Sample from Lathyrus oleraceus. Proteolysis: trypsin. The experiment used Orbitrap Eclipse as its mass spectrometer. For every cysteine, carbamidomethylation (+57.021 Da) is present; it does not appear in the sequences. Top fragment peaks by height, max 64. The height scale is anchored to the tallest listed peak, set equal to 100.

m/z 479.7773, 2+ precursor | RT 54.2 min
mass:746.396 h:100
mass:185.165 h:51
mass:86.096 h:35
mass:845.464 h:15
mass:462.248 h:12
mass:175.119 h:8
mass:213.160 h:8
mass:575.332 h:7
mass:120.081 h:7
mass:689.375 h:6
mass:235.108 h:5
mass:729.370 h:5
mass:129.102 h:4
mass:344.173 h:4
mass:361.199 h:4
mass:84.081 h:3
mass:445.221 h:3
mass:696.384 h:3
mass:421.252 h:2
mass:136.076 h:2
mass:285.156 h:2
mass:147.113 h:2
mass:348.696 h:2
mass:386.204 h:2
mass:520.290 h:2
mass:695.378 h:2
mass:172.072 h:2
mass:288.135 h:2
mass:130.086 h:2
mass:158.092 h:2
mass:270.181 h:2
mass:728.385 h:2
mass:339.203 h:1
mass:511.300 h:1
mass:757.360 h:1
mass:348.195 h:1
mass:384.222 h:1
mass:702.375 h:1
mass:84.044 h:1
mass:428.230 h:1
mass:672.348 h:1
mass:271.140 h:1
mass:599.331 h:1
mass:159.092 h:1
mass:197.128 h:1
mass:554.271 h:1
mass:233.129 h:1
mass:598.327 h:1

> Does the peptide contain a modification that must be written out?
No, none to report.

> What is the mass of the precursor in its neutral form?
Applying (m/z − 1.00728) × 2 yields 957.540 Da.

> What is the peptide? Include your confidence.
LVGNITWR
Confidence in the match: 0.99

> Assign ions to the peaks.
175.119 [y1], 361.199 [y2], 462.248 [y3], 575.332 [y4], 689.375 [y5], 746.396 [y6], 845.464 [y7], 213.160 [b2], 270.181 [b3], 384.222 [b4], 158.092 [y1-NH3], 344.173 [y2-NH3], 445.221 [y3-NH3], 672.348 [y5-NH3], 728.385 [y6-H2O], 729.370 [y6-NH3], 185.165 [a2], 172.072 [int. GN], 271.140 [int. VGN], 285.156 [int. GNI], 288.135 [int. TW], 386.204 [int. GNIT], 86.096 [L/I immonium], 159.092 [W immonium]

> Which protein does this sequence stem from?
Violaxanthin de-epoxidase (KIW84_030223, A0A9D4XP18, Pisum sativum), residues 253 to 260.